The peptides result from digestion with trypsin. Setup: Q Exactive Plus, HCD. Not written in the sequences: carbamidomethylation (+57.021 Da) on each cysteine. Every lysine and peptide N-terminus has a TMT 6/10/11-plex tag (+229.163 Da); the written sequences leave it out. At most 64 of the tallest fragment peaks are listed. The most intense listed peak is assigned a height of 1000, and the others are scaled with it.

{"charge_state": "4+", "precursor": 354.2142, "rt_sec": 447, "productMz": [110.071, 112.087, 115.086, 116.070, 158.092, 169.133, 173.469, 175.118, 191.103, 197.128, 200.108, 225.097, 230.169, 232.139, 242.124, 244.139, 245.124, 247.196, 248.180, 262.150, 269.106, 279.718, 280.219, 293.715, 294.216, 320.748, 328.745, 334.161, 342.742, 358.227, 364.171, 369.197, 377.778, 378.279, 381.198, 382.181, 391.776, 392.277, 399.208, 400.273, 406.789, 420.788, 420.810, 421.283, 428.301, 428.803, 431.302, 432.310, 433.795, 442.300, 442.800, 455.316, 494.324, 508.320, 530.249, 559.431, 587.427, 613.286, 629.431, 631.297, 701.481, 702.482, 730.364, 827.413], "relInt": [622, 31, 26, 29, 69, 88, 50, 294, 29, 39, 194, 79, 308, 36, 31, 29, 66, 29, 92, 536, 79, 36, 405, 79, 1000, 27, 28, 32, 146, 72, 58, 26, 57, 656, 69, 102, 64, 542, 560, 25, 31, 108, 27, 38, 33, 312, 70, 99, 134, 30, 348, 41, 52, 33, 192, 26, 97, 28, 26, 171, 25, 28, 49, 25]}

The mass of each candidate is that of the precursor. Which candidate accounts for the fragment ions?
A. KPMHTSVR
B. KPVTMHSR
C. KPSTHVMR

Selected: B, KPVTMHSR. Counting the matched b and y ions gives 6 for A, 14 for B and 6 for C.

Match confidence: firm
Annotated peaks: 175.12 is y1, 262.15 is y2, 399.21 is y3, 200.11 is y3²⁺, 530.25 is y4, 631.30 is y5, 730.36 is y6, 827.41 is y7, 587.43 is b1, 294.22 is b1²⁺, 342.74 is b2²⁺, 392.28 is b3²⁺, 442.80 is b4²⁺, 508.32 is b5²⁺, 158.09 is y1-NH3, 244.14 is y2-H2O, 245.12 is y2-NH3, 381.20 is y3-H2O, 382.18 is y3-NH3, 191.10 is y3-H2O²⁺, 613.29 is y5-H2O, 433.80 is b4-H2O²⁺, 559.43 is a1, 169.13 is int PV-CO, 197.13 is int PV, 225.10 is int HS, 269.11 is int MH, 110.07 is Imm-H, 112.09 is Imm-R-NH3, 230.17 is cleaved tag